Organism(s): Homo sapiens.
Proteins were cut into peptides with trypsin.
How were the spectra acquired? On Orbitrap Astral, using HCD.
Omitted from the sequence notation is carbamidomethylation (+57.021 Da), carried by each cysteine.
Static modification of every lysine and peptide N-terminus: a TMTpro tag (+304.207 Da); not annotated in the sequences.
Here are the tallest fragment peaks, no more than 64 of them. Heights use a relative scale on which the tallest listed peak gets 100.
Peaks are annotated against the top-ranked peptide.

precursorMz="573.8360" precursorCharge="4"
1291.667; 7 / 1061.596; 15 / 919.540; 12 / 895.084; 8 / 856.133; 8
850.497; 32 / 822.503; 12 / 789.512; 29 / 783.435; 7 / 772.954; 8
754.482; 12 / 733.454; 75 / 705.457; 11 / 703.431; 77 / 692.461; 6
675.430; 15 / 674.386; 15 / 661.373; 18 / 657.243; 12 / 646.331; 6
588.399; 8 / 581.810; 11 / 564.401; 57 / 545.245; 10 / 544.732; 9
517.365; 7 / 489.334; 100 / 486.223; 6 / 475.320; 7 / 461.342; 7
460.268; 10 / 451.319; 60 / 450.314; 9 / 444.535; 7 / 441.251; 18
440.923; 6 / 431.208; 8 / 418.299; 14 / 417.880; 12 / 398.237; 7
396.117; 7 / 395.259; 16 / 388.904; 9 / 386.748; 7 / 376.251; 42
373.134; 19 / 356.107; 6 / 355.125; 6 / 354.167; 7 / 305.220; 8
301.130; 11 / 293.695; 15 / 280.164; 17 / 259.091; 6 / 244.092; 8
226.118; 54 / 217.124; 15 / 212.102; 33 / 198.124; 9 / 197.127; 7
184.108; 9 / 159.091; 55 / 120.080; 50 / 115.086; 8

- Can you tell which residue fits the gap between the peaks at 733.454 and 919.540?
  Observed difference: 186.086. Matching residue: tryptophan (W). Residue mass: 186.079.

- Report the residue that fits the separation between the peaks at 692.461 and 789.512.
  A residue mass of 97.053, that of proline (P), matches the observed gap of 97.051.

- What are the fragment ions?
  y1: 451.319
y2: 564.401
y3: 692.461
y4: 789.512
y4(2+): 395.259
b1: 376.251
b2: 489.334
b4: 733.454
b5: 919.540
b8: 1291.667
y3-NH3: 675.430
y4-NH3(2+): 386.748
a2: 461.342
a4: 705.457
int VP: 197.127
int PQ-CO: 198.124
int PQ: 226.118
int NE: 244.092
int EE: 259.091
int WN: 301.130
int NEE-H2O: 355.125
int NEE: 373.134
int PFW: 431.208
int PFWN: 545.245
imm F: 120.080
imm W: 159.091

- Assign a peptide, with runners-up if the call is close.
  ALPFWNEEIVPQIK [confident]

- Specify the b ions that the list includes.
  b1, b2, b4, b5 and b8.

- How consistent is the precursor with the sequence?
  The computed m/z is 573.8366; the error is therefore -1.1 ppm.